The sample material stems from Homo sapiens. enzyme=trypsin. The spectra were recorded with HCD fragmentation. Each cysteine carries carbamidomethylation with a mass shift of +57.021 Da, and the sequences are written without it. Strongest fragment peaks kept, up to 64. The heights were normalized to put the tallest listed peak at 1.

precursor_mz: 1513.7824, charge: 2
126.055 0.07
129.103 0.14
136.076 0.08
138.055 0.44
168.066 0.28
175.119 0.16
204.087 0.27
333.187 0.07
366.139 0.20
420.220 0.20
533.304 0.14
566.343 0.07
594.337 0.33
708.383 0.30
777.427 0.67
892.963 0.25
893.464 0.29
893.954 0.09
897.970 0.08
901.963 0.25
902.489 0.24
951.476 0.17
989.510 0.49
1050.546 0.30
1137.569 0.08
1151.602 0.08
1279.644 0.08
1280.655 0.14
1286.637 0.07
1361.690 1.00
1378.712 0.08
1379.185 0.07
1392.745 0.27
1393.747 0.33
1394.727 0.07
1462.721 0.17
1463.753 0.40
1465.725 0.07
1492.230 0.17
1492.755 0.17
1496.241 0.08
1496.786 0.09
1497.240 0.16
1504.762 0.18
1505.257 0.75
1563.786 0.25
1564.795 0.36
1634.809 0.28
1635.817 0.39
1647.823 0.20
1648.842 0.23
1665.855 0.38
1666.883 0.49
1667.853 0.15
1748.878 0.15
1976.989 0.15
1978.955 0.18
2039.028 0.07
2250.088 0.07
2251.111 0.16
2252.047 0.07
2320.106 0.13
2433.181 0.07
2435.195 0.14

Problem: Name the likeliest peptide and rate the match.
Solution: GTLKGHNGWVTQIATTPQFPDMILSASR [high, 99%]

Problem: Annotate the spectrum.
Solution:
m/z 1361.690: y12
m/z 1505.257: p-NH3²⁺
m/z 777.427: y7
m/z 989.510: y9
m/z 1463.753: b14
m/z 1635.817: y15 isotope
m/z 1665.855: b16
m/z 1564.795: b15
m/z 1393.747: b13 isotope
m/z 594.337: b6
m/z 1050.546: b10
m/z 708.383: b7
m/z 1634.809: y15
m/z 1392.745: b13
m/z 1563.786: y14
m/z 1648.842: b16-NH3
m/z 420.220: y4
m/z 1504.762: p-H2O²⁺
m/z 951.476: b9
m/z 1462.721: y13
m/z 175.119: y1
m/z 1976.989: y18
m/z 533.304: y5
m/z 1151.602: b11
m/z 1279.644: b12
m/z 566.343: a6
m/z 2250.088: b21
m/z 333.187: y3
m/z 2433.181: y22

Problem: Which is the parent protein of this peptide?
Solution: Small ribosomal subunit protein RACK1 (RACK1, P63244), residues 9 to 36.

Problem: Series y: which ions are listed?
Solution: y1, y3, y4, y5, y7, y9, y12, y13, y14, y15, y18 and y22.

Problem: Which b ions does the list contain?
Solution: b6, b7, b9, b10, b11, b12, b13, b14, b15, b16 and b21.

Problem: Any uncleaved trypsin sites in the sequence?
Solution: The peptide has 1, after K4.